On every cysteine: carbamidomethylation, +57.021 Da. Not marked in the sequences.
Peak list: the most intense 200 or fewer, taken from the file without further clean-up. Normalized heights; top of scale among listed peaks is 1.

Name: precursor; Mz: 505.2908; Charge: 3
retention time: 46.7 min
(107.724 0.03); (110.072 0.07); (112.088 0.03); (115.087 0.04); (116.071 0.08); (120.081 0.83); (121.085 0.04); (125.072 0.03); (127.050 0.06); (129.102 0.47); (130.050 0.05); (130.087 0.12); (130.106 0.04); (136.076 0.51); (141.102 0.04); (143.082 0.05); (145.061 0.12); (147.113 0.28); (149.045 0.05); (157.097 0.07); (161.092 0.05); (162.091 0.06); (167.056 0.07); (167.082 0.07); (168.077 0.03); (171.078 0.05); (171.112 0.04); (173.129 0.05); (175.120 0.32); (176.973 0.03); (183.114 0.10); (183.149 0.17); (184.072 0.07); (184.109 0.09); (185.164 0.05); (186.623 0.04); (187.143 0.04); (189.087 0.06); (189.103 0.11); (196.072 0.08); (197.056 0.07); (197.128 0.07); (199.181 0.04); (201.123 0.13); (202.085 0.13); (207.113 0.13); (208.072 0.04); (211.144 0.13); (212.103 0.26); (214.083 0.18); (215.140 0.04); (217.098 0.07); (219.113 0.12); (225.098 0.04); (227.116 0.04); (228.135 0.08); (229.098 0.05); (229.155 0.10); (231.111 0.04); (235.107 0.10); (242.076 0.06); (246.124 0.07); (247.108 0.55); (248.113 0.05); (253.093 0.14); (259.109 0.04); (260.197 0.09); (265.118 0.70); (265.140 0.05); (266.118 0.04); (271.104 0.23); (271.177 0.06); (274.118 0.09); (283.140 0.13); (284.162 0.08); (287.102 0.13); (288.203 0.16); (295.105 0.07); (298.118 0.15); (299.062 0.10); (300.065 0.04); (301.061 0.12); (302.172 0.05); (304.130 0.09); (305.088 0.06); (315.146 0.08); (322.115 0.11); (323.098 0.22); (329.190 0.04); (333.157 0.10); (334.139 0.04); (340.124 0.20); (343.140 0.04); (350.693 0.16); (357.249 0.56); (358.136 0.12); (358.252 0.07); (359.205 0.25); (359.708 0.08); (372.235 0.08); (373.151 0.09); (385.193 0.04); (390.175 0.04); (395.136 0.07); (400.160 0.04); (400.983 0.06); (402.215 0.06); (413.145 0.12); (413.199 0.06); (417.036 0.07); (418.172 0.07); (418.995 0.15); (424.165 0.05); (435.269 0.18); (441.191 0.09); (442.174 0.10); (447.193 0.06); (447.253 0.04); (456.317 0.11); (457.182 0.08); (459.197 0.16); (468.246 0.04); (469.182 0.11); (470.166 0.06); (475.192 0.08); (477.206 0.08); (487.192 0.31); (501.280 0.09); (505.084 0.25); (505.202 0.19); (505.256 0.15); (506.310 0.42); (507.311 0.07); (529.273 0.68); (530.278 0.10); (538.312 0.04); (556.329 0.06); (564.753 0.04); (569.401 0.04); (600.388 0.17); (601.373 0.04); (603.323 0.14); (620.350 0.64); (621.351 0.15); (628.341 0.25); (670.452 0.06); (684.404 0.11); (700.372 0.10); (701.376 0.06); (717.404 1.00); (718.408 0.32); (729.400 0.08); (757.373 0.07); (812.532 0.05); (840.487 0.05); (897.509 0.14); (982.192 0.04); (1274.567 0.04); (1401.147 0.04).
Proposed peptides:
1) SRGVEVESTLVPIK, probability 90%
Modified residues: none | Formula: C66H116N18O22 | Error: -0.4 ppm | Matched intensity: 15% | Bonds covered: 8 of 13 | Measured neutral mass: 1512.851 Da
Fragment assignments: b5 (529.273) | y3 (357.249) | y1-18 (129.102) | y1 (147.113) | b6 (628.341) | y1-17 (130.087) | y4 (456.317) | b5 iso1 (530.278) | a5 (501.280) | y2 (260.197) | y3 iso1 (358.252) | y6 (670.452) | b5^2 (265.140) | b2-17 (227.116) | y5 (569.401) | y1-18 iso1 (130.106) | R-17 immonium (112.088)

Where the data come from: Enzyme: trypsin. These are HCD spectra acquired on Q Exactive.